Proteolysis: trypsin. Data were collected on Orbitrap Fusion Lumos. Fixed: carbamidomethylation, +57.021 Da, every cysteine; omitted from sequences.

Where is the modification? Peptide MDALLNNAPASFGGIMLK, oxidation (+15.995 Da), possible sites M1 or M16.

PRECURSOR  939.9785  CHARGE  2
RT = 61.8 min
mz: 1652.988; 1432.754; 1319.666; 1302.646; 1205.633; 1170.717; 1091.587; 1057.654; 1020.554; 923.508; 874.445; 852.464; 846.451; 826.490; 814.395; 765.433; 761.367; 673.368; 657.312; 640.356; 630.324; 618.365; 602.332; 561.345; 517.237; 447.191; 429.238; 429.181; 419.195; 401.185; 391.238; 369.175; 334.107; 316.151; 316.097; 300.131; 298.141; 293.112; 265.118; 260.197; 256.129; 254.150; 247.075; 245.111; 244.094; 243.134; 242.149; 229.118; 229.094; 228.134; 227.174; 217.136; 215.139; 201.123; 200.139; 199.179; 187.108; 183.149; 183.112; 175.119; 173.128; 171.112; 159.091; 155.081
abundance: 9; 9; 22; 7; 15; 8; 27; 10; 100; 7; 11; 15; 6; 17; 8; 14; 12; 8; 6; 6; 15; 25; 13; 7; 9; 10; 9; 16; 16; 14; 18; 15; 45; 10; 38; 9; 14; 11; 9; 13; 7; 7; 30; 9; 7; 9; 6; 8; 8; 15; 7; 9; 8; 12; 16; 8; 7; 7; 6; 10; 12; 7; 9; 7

b3 at 334.107, y10 at 1020.554 and y11 at 1091.587 can be matched with the modification on M1, but not with it on M16. The modification resides on M1; written in full, M[Oxidation]DALLNNAPASFGGIMLK.

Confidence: high
Peak labels:
| m/z | ion |
|---|---|
| 171.112 | GI internal |
| 199.179 | LL-CO internal |
| 200.139 | LN-CO internal |
| 227.174 | LL internal |
| 228.134 | LN internal |
| 229.094 | NN internal |
| 256.129 | PAS internal |
| 260.197 | y2 |
| 300.131 | NNA internal |
| 316.097 | b3-H2O |
| 334.107 | b3 |
| 391.238 | y3 |
| 419.195 | a4 |
| 429.181 | b4-H2O |
| 447.191 | b4 |
| 517.237 | PASFGG internal |
| 561.345 | y5 |
| 618.365 | y6 |
| 765.433 | y7 |
| 852.464 | y8 |
| 923.508 | y9 |
| 1020.554 | y10 |
| 1091.587 | y11 |
| 1205.633 | y12 |
| 1302.646 | y13-NH3 |
| 1319.666 | y13 |
| 1432.754 | y14 |